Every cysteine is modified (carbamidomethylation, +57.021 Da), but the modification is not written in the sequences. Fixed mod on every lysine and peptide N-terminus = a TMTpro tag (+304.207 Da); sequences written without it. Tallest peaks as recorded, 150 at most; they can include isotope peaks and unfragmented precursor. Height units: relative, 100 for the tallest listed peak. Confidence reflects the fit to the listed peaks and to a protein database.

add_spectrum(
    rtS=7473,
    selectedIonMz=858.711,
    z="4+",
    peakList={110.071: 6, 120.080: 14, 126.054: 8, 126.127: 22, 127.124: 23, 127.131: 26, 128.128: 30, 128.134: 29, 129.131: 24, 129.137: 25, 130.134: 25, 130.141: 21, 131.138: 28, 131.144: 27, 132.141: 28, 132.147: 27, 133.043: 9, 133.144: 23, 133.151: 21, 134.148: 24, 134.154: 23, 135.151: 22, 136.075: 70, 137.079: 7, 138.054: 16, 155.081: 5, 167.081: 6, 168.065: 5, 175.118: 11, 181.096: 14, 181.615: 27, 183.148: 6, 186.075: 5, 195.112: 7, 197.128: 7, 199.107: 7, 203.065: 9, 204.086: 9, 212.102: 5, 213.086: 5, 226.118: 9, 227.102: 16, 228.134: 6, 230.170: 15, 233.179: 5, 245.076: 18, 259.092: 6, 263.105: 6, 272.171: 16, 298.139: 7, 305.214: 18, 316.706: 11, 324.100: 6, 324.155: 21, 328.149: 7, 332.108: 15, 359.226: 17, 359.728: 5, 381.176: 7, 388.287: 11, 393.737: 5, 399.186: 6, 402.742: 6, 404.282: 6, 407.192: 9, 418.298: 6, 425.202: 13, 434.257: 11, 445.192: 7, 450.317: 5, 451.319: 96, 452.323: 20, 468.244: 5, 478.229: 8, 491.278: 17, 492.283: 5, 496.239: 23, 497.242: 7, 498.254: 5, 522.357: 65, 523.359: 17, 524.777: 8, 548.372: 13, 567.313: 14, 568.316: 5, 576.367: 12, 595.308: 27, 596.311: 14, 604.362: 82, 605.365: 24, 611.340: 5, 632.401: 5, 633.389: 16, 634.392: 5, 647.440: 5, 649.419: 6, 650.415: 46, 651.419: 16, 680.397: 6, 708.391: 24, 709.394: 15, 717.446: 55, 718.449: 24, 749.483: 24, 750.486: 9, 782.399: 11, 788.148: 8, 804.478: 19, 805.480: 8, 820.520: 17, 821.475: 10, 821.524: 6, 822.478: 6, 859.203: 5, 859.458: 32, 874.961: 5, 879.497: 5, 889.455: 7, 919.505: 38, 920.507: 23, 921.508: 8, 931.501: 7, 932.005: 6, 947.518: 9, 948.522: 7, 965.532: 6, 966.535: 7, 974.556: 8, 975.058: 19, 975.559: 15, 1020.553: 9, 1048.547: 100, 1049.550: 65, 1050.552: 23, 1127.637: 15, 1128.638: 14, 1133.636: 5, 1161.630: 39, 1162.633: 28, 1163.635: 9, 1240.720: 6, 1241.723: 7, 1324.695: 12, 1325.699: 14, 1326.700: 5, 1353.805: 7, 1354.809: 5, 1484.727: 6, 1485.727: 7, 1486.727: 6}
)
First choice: EGILSDEIYCPPETAVLLGSYAVQAK, 99%
Mods: only the fixed ones
Elemental formula: C142[13C]14H249N31[15N]4O48S
Matched intensity: 76%
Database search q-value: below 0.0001
Protein match: Ezrin (EZR, P15311)
Protein's organism: Homo sapiens
Order not fixed by the main ion series: P11-V16, G19-Y21
Annotated peaks: 126.13 reporter | 127.12 reporter | 127.13 reporter | 128.13 reporter | 128.13 reporter | 129.13 reporter | 129.14 reporter | 130.13 reporter | 130.14 reporter | 131.14 reporter | 131.14 reporter | 132.14 reporter | 132.15 reporter | 133.04 immonium C(cam) | 133.14 reporter | 133.15 reporter | 134.15 reporter | 134.15 reporter | 135.15 reporter | 136.08 immonium Y | 137.08 immonium Y iso1 | 195.11 int(PP) | 199.11 int(PE-CO) | 203.07 int(SD) | 227.10 int(PE) | 228.13 int(VQ) | 245.08 int(DE) | 305.21 cleaved tag | 324.10 int(YC) | 324.16 int(PPE) | 328.15 int(PET) | 332.11 int(SDE) | 399.19 int(PETA) | 425.20 int(PPET) | 434.26 b1 | 445.19 int(LSDE) | 451.32 y1 | 452.32 y1 iso1 | 491.28 b2 | 492.28 b2 iso1 | 496.24 int(PPETA) | 497.24 int(PPETA) iso1 | 498.25 int(PETAV) | 522.36 y2 | 523.36 y2 iso1 | 576.37 a3 | 595.31 int(PPETAV) | 596.31 int(PPETAV) iso1 | 604.36 b3 | 605.37 b3 iso1 | 611.34 int(PETAVL) | 632.40 y3-H2O | 633.39 y3-NH3 | 634.39 y3-NH3 iso1 | 650.42 y3 | 651.42 y3 iso1 | 717.45 b4 | 718.45 b4 iso1 | 749.48 y4 | 750.49 y4 iso1 | 804.48 b5 | 805.48 b5 iso1 | 820.52 y5 | 821.52 y5 iso1 | 919.51 b6 | 920.51 b6 iso1 | 921.51 b6 iso2 | 974.56 y16++ | 1020.55 a7 | 1048.55 b7 | 1049.55 b7 iso1 | 1050.55 b7 iso2 | 1127.64 y8 | 1128.64 y8 iso1 | 1133.64 a8 | 1161.63 b8 | 1162.63 b8 iso1 | 1163.64 b8 iso2 | 1240.72 y9 | 1241.72 y9 iso1 | 1324.70 b9 | 1325.70 b9 iso1 | 1326.70 b9 iso2 | 1353.81 y10 | 1354.81 y10 iso1 | 1484.73 b10 | 1485.73 b10 iso1 | 1486.73 b10 iso2

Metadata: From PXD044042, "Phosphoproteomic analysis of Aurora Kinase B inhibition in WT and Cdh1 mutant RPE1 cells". Sample from Homo sapiens. The sample: strain: RPE1; material: cells; tmt mix: wild type and Cdh1 mutant, barasertib and untreated. The peptides come from proteins digested with trypsin. Instrument: Orbitrap Eclipse (fragmentation by HCD).